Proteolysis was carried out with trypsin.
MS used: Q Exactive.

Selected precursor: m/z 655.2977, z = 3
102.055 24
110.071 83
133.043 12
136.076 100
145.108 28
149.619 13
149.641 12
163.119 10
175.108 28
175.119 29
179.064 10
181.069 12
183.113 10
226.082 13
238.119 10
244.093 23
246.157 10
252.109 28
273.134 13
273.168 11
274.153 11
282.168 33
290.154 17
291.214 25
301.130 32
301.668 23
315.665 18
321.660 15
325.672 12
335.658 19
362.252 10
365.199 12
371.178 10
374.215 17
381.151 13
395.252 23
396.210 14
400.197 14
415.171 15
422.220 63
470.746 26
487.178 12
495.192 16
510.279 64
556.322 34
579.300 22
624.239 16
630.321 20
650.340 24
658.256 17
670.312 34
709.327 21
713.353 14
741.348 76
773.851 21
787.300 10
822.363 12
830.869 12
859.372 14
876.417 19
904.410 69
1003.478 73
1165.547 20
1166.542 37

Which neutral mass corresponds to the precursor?
The calculation (m/z − 1.00728) × 3 returns 1962.871 Da.

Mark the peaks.
175.11 = y2 | 282.17 = b1 | 395.25 = b2 | 510.28 = b3 | 670.31 = b4 | 335.66 = b4 2+ | 741.35 = b5 | 371.18 = b5 2+ | 904.41 = b6 | 1003.48 = b7 | 1166.54 = b8 | 709.33 = b10 2+ | 773.85 = b11 2+ | 830.87 = b12 2+ | 822.36 = b12-NH3 2+ | 713.35 = a5 | 876.42 = a6 | 226.08 = internal NE-H2O | 244.09 = internal NE | 252.11 = internal HN | 273.13 = internal YH-CO | 301.13 = internal YH | 381.15 = internal HNE | 400.20 = internal VYH | 415.17 = internal YHN | 487.18 = internal NENE | 495.19 = internal HNEN | 102.06 = Imm-E | 110.07 = Imm-H | 133.04 = Imm-C(cam) | 136.08 = Imm-Y | 145.11 = tag ion

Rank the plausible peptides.
(itraq4)-HIDC(cam)AYVYHNENEVG [99%]